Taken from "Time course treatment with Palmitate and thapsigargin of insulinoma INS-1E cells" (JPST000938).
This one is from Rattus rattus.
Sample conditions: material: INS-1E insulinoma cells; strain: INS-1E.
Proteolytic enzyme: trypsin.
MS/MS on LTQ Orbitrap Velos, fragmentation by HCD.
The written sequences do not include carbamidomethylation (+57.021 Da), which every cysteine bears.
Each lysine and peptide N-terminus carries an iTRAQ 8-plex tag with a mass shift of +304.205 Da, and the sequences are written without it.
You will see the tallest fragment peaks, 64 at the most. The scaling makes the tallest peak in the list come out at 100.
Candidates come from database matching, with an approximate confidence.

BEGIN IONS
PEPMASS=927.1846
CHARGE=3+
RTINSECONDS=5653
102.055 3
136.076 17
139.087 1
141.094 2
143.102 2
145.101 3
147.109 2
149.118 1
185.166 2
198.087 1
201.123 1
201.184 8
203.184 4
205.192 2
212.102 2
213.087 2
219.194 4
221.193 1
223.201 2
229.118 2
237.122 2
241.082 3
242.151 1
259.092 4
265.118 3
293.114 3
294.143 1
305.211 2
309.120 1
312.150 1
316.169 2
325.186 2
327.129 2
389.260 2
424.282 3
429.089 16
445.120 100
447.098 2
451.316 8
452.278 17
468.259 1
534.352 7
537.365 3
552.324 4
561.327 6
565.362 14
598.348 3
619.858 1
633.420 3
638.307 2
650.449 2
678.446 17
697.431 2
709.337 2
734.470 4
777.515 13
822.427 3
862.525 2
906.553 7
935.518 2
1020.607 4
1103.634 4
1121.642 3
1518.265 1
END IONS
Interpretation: FILVENTYEEVVLQTVM(+15.99)K (99%)
Explained intensity: 40%
Bonds covered: 9 of 17
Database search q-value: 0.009
Precursor neutral mass: 2778.532 Da
Order not fixed by the main ion series: Y8-V16
Labelled peaks: 451.316: y1 +K, 598.348: y2 +M(+15.99), 452.278: b1 +F, 565.362: b2 +I, 678.446: b3 +L, 777.515: b4 +V, 906.553: b5 +E, 1020.607: b6 +N, 1121.642: b7 +T, 534.352: y2-CH4SO, 633.420: y3-CH4SO, 734.470: y4-CH4SO, 862.525: y5-CH4SO, 561.327: y7-NH3++, 1103.634: b7-H2O, 424.282: a1, 537.365: a2, 650.449: a3, 102.055: imm E, 136.076: imm Y, 305.211: whole tag